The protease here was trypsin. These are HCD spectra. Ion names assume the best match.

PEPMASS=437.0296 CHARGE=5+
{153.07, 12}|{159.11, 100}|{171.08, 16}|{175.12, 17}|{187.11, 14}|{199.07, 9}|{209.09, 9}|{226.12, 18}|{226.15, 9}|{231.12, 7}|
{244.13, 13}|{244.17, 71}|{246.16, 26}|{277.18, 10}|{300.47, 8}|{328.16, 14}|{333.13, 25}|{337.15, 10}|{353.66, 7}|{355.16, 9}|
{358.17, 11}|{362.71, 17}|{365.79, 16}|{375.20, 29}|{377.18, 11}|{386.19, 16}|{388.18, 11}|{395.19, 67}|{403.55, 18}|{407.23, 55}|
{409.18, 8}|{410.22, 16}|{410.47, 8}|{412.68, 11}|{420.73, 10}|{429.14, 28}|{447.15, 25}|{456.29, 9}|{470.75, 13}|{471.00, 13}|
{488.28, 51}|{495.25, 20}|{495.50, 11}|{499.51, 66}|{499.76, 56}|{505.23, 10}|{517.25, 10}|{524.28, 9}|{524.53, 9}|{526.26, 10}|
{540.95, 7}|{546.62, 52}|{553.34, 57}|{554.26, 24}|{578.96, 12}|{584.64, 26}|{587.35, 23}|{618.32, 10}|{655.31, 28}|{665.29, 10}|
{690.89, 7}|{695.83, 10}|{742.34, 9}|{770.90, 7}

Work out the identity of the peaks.
159.11 -> a2 | 175.12 -> y1 | 187.11 -> b2 | 246.16 -> y2 | 358.17 -> y3-NH3 | 362.71 -> y6^2+ | 375.20 -> y3 | 386.19 -> internal PC[Carbamidomethyl]K | 488.28 -> y4 | 526.26 -> b5-H2O | 546.62 -> y13^3+ | 584.64 -> y14^3+ | 587.35 -> y5 | 690.89 -> y11^2+ | 770.90 -> y12^2+

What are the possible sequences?
SVDKNPC[Carbamidomethyl]KDREKHVLEAR
Match confidence: 99%

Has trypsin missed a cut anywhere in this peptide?
No cut occurred after K4, K8, R10 and K12, so the count is 4.

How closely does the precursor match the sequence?
Against the calculated m/z of 437.0297, the error is -0.2 ppm.